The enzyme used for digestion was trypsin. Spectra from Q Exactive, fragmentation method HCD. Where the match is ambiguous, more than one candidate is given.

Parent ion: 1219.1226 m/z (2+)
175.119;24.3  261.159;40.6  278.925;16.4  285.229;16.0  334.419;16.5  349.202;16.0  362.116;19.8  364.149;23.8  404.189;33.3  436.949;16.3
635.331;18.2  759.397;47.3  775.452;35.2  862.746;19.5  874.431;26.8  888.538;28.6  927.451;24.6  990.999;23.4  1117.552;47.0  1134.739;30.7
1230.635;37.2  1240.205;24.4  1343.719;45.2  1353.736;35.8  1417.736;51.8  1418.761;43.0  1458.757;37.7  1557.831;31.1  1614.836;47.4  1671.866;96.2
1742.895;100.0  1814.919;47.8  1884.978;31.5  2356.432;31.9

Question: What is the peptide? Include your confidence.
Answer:
1) LFYEAAAGGVDIIKDDELIGGDR (very high, 99%)

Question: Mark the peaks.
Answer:
175.12 y1
261.16 b2
364.15 int YEA
404.19 y4
759.40 y7
874.43 y8
1117.55 y10
1230.64 y11
1343.72 y12
1458.76 y13
1557.83 y14
1614.84 y15
1671.87 y16
1742.90 y17
1884.98 y19